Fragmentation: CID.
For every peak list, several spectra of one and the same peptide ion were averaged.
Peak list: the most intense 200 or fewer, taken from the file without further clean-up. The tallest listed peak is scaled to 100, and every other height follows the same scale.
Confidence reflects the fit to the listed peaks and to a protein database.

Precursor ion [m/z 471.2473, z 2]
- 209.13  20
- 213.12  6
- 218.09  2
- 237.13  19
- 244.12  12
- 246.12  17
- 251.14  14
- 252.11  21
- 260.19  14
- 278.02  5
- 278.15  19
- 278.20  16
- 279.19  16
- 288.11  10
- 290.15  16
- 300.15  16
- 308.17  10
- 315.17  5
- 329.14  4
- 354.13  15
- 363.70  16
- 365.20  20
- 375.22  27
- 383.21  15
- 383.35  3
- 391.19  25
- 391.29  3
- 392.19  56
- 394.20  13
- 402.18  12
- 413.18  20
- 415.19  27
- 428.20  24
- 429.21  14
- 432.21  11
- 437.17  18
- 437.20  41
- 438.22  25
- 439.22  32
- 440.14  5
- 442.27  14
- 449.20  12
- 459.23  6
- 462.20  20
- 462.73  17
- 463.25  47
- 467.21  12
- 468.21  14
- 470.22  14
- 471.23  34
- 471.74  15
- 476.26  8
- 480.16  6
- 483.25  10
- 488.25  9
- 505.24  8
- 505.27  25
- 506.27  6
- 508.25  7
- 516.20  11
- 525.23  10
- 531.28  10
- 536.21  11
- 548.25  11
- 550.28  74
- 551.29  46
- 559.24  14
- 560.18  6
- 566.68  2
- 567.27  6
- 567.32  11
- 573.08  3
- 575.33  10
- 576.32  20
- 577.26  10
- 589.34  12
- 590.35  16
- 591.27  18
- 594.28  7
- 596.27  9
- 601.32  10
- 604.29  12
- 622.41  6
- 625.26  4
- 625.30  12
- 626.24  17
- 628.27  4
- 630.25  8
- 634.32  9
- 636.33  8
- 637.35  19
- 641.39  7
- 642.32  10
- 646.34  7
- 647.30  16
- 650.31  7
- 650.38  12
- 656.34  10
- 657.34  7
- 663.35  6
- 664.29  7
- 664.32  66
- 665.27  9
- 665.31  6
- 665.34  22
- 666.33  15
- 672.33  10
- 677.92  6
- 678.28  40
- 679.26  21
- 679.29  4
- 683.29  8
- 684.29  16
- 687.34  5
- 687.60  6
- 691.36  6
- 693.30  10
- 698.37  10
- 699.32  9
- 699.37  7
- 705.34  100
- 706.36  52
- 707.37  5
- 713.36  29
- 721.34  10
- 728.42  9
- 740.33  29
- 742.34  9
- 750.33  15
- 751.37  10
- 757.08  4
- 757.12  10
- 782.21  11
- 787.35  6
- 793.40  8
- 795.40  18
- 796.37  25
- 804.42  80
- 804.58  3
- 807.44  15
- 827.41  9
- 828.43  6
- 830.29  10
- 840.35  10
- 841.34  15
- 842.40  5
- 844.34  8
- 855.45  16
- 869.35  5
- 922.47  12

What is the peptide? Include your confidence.
HVAELNMK
Certainty: 99%
Competing matches: none found

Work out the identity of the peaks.
- 278.15: y2
- 392.19: y3
- 505.27: y4
- 634.32: y5
- 705.34: y6
- 804.42: y7
- 237.13: b2
- 308.17: b3
- 437.20: b4
- 550.28: b5
- 664.32: b6
- 795.40: b7
- 488.25: y4-NH3
- 687.34: y6-H2O
- 394.20: y7-NH3^2
- 290.15: b3-H2O
- 646.34: b6-H2O
- 647.30: b6-NH3
- 209.13: a2
- 636.33: a6
- 462.73: precursor-NH3^2
- 300.15: int. VAE
- 428.20: int. AELN
- 506.27: y4 iso1
- 551.29: b5 iso1
- 665.34: b6 iso1
- 666.33: b6 iso2

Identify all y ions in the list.
y2, y3, y4, y5, y6 and y7.